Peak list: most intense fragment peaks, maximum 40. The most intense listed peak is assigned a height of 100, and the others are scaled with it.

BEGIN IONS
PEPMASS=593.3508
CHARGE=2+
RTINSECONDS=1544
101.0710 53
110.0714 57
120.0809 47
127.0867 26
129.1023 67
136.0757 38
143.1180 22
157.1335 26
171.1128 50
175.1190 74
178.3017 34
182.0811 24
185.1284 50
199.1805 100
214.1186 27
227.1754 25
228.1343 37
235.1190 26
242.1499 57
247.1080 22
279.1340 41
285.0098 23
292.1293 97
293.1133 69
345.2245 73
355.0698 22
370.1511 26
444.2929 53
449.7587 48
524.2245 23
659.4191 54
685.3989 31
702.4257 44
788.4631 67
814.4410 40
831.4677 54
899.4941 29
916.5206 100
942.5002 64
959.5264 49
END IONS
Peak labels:
- 175.1190: y(1) +R
- 345.2245: y(3) +GL
- 444.2929: y(4) +V
- 702.4257: y(6) +SK(carb)
- 831.4677: y(7) +E
- 959.5264: y(8) +Q
- 227.1754: b(2) +LL
- 685.3989: y(6)-NH3
- 814.4410: y(7)-NH3
- 942.5002: y(8)-NH3
- 199.1805: a(2)
- 101.0710: imm Q
Sequences that fit: {"LLQESK(carb)VGLR": 0.90}
Modifications: carbamylation on K6; Elemental formula: C51H92N16O16; Monoisotopic mass: 1184.6877 Da; Error: -0.6 ppm; Protein's organism: Scylla paramamosain; Observed mass: 1184.687 Da; Residues the ladder does not order: S5-K6, G8-L9

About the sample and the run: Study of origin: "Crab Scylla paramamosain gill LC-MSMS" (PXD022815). The sample is from Scylla paramamosain. Gill proteins extracted with 8 M urea and sonication, cleaned up, separated by SDS-PAGE in five fractions, in-gel trypsin digestion, fractions pooled; C18 nanoLC with 194 min gradient on Orbitrap Fusion Lumos, DDA HCD; MaxQuant LFQ. For digestion, trypsin was used. Instrument = Orbitrap Fusion Lumos; fragmentation = HCD.